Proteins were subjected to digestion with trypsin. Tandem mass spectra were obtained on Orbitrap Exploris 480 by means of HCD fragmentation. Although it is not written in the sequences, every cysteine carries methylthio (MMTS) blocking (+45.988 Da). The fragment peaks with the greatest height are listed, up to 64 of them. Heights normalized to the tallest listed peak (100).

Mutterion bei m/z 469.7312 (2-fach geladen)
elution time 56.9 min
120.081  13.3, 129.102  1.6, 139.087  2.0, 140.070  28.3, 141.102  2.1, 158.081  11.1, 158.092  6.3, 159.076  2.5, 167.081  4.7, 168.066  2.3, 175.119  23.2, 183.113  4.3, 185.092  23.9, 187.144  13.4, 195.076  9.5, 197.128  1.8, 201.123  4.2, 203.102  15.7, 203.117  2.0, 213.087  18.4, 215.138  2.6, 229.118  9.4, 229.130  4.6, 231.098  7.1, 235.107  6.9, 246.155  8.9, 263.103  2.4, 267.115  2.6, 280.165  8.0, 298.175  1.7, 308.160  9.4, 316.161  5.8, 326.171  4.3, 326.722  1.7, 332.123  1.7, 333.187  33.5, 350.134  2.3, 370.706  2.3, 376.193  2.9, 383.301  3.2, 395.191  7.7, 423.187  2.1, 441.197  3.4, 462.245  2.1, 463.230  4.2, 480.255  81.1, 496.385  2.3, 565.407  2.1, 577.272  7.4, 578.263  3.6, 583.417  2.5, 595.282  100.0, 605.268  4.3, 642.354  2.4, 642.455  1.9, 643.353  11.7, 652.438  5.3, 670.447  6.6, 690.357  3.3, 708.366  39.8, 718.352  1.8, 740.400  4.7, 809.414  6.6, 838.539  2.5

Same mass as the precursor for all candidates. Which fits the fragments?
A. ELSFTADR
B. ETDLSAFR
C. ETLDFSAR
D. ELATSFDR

Option C: ETLDFSAR. Matching the b and y ions to the spectrum gives 2 for A, 5 for B, 8 for C and 2 for D.

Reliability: firm
Marked peaks: {"Imm-F": 120.08, "y1-NH3": 158.09, "int(SA)": 159.08, "y1": 175.12, "int(TL-CO)": 187.14, "int(TL-H2O)": 197.13, "int(LD-CO)": 201.12, "a2": 203.10, "b2-H2O": 213.09, "int(TL)": 215.14, "int(LD)": 229.12, "y2-NH3": 229.13, "b2": 231.10, "int(FS)": 235.11, "y2": 246.16, "int(DF)": 263.10, "y3-NH3": 316.16, "b3-H2O": 326.17, "int(DFS-H2O)": 332.12, "y3": 333.19, "int(DFS)": 350.13, "b4-H2O": 441.20, "y4-H2O": 462.25, "y4-NH3": 463.23, "y4": 480.26, "y5-H2O": 577.27, "y5": 595.28, "y6-H2O": 690.36, "y6": 708.37, "y7": 809.41}